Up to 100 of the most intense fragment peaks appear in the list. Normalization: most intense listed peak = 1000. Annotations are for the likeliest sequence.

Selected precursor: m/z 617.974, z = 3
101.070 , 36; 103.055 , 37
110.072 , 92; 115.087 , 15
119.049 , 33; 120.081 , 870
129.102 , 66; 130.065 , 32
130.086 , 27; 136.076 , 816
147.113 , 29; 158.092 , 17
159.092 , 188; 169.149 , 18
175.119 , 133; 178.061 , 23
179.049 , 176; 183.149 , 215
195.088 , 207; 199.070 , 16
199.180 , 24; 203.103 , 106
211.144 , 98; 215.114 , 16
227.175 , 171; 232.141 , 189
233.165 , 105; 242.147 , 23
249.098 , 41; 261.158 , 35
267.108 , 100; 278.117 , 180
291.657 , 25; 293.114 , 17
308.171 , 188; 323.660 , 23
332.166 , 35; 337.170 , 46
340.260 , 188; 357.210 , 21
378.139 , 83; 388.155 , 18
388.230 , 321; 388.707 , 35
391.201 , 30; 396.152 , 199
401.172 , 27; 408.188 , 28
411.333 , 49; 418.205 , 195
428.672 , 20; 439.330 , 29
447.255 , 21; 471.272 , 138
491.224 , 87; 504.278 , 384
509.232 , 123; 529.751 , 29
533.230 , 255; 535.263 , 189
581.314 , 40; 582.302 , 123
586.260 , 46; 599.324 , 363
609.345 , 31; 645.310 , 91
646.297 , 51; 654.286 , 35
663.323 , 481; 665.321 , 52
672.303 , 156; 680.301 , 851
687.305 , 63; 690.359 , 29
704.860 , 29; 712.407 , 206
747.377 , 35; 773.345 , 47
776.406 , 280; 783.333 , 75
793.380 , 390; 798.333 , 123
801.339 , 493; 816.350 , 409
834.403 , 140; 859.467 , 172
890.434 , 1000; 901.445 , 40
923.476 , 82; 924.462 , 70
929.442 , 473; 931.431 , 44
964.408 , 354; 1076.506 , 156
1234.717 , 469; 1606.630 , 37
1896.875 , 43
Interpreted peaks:
175.119  y1 +R
232.141  y2 +G
388.230  y4 +GV
535.263  y5 +M(ox)
663.323  y6 +Q
332.166  y6++
776.406  y7 +I
388.707  y7++
923.476  y8 +F
195.088  b2 +GH
308.171  b3 +I
586.260  b5 +YD
687.305  b6 +T
816.350  b7 +E
929.442  b8 +L
1076.506  b9 +F
158.092  y1-NH3
215.114  y2-NH3
599.324  y6-CH4SO
646.297  y6-NH3
712.407  y7-CH4SO
798.333  b7-H2O
529.751  b9-H2O++
901.445  a8
101.070  imm. Q
110.072  imm. H
120.081  imm. F
136.076  imm. Y
Proposed peptide: GHIYDTELFIQM(ox)GVGR [99%]
Mods: oxidation on M12
Formula: C82H126N22O25S
Bonds covered: 12 of 15
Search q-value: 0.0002
Source protein: Dynein-1, subspecies f (Dhc98D, Q9VAV5)
Protein's organism: Drosophila melanogaster
Residues the ladder does not order: G1-H2, Y4-D5, G13-V14
Likely co-fragmented peptide: EHELYEYPLFDNER (3+, m/z 618.61): b2 267.108, b3 396.152, y3 418.205, b4 509.232, y4 533.230, b5 672.303, y5 680.301, y6 793.380, b6 801.339, y7 890.434, b7 964.408

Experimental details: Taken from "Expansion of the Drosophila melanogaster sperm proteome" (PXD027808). The origin of the sample is Drosophila melanogaster. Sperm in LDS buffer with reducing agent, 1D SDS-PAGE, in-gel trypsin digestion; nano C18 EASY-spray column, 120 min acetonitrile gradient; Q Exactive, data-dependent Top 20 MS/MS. The sample: strain: w1118; material: sperm from seminal vesicles; time: 7 days old; medium: cornmeal medium. Protease: trypsin. The measurements were made on Q Exactive.